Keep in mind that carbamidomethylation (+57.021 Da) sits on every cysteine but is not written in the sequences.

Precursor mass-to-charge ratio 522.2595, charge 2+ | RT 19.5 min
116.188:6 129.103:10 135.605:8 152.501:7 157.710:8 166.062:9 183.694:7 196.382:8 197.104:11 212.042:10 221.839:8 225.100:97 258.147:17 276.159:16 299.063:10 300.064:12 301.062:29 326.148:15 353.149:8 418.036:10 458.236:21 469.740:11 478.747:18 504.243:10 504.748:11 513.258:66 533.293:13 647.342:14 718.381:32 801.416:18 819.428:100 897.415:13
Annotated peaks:
mz,ion
276.16,y2+ +EK
533.29,y4+ +KE
647.34,y5+ +N
718.38,y6+ +A
819.43,y7+ +T
478.75,y8++ +H
225.10,b2+ +SH
326.15,b3+ +T
897.42,b8+
129.10,y1-H2O+
258.15,y2-H2O+
801.42,y7-H2O+
469.74,y8-H2O++
197.10,a2+
513.26,p-H2O++
Candidate peptides:
1) SHTANKEEK [0.99]
Precursor error: +0.1 ppm | Cleavages seen: 7 of 8 | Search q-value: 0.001 | Protein's organism: Homo sapiens | Precursor neutral mass: 1042.504 Da | Peptide ends: one end was not made by the enzyme | Residues whose order the peaks leave open: K6-E7

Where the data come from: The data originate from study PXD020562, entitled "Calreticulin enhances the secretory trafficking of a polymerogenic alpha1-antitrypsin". Taxon: Homo sapiens. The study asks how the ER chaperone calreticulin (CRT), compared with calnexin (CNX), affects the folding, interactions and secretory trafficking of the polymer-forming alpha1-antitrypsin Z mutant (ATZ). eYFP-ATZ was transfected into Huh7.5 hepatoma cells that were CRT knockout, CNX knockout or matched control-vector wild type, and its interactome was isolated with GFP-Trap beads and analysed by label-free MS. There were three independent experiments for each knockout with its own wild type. Digestion enzyme: trypsin. Fragmentation was carried out by HCD.